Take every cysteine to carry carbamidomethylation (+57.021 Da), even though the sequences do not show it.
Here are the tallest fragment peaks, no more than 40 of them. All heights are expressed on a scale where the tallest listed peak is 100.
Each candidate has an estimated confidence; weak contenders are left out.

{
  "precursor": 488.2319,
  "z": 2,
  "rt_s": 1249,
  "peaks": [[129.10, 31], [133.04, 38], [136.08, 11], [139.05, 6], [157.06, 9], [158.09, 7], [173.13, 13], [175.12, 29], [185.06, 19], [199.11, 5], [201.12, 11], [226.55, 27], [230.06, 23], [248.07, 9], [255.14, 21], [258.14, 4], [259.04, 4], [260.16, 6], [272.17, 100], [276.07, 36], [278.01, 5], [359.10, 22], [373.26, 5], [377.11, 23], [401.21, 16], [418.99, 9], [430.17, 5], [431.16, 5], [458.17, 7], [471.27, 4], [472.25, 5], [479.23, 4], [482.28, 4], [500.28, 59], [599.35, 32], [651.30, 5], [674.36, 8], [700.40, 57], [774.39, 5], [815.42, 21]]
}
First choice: CDTVVEPR
Certainty: confident, 99%
PTMs: only the fixed ones
Mass error: +0.1 ppm
Intensity explained: 71%
Bond coverage: 7 of 7
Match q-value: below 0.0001
Taxon: Fervidobacterium pennivorans
Measured neutral mass: 974.449 Da
Order not shown by the fragments: none
Interpreted peaks:
a1+	133.04
y1-NH3+	158.09
int(TV-CO)	173.13
y1+	175.12
int(TV)	201.12
a2+	248.07
y2-NH3+	255.14
y2+	272.17
b2+	276.07
b3-H2O+	359.10
b3+	377.11
y3+	401.21
b4-H2O+	458.17
p-H2O++	479.23
y4+	500.28
y5+	599.35
y6+	700.40
y7+	815.42

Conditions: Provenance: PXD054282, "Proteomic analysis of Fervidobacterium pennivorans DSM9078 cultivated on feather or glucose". The sample is from Fervidobacterium pennivorans DSM 9078. The sample: strain: DSM 9078; genome: CP003260. The protein sample was treated with trypsin for digestion. Spectra from Orbitrap Exploris 480.